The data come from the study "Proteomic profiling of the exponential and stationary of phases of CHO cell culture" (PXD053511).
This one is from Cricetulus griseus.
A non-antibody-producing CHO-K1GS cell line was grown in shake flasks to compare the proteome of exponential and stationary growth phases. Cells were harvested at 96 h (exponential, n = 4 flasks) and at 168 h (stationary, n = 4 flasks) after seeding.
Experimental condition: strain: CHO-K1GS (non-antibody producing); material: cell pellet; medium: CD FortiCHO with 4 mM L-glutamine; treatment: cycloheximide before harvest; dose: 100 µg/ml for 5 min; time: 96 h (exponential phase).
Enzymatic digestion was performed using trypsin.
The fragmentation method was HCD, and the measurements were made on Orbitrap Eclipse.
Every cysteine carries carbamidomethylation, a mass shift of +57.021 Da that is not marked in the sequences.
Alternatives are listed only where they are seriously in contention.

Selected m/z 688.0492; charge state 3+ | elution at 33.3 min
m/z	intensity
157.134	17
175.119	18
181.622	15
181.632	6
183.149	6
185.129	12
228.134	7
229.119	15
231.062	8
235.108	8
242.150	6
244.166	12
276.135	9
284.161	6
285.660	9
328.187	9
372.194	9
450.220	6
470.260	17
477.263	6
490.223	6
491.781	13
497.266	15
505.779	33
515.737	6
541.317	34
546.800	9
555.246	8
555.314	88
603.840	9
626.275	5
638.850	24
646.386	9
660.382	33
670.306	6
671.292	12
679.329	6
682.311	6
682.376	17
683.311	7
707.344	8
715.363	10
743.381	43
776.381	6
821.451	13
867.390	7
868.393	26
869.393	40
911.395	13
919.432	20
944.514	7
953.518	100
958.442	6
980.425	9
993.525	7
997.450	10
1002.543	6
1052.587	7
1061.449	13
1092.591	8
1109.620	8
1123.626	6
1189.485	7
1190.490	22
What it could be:
- RRQEQIQAVPIPNSQAAR (confidence 0.90)
Modifications: none | Formula: C86H148N32O27 | Theoretical neutral mass: 2061.1192 Da | Matched intensity: 48% | Bonds covered: 7 of 17 | Observed mass: 2061.126 Da | Order not fixed by the main ion series: R1-E4, Q5-Q7, P12-A17
Annotation: [(175.119, "y1"), (242.150, "internal QI"), (285.660, "b4++"), (372.194, "y7++"), (470.260, "b7++"), (477.263, "y9++"), (497.266, "b8-NH3++"), (505.779, "b8++"), (546.800, "b9-NH3++"), (555.314, "b9++"), (603.840, "b10++"), (660.382, "b11++"), (682.376, "p-NH3+++"), (743.381, "y7"), (944.514, "b17++"), (953.518, "y9"), (993.525, "b8-NH3"), (1052.587, "y10"), (1092.591, "b9-NH3"), (1109.620, "b9"), (1123.626, "y11")]